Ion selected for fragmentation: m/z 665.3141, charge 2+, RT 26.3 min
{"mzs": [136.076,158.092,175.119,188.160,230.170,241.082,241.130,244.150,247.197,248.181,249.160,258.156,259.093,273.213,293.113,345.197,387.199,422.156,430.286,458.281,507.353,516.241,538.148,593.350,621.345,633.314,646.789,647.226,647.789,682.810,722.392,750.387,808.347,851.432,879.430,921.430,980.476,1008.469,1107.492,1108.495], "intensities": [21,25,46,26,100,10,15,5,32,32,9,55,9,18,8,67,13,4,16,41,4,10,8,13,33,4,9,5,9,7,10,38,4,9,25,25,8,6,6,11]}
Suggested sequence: [+229.1629]-DLYEEEM[+15.9949]R
Match probability: 99%
Other contenders: n/a
Mods: a TMT 6/10/11-plex tag on the N-terminus and oxidation on M7 | Calculated monoisotopic mass: 1328.6121 Da | From protein: Vimentin (VIM, P08670) | Order not fixed by the main ion series: none
Peaks accounted for:
136.076,immonium Y
158.092,y1-NH3
175.119,y1
230.170,whole tag
241.082,internal EE-H2O
258.156,y2-CH4SO
259.093,internal EE
293.113,internal YE
345.197,b1
387.199,y3-CH4SO
422.156,internal YEE
430.286,a2
458.281,b2
516.241,y4-CH4SO
593.350,a3
621.345,b3
633.314,parent-CH4SO(2+)
722.392,a4
750.387,b4
808.347,y6-CH4SO
851.432,a5
879.430,b5
921.430,y7-CH4SO
980.476,a6
1008.469,b6

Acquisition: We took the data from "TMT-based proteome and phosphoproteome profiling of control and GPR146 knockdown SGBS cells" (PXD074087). Taxonomy: Homo sapiens. The study asks how the orphan receptor GPR146 shapes protein abundance and phosphorylation signalling in human SGBS preadipocytes. Control and GPR146 knockdown cells (three replicates each) were multiplexed with TMT6plex and analysed as total proteome input and as TiO2-enriched phosphopeptides, each fractionated by high-pH reversed phase. Conditions of this sample: strain: SGBS; material: preadipocyte cells; extract: TiO2-enriched phosphopeptides; multiplexed conditions: control and GPR146 knockdown, 3 replicates each. Proteolytic enzyme: trypsin. The spectra come from Orbitrap Fusion Lumos, and fragmentation was by HCD.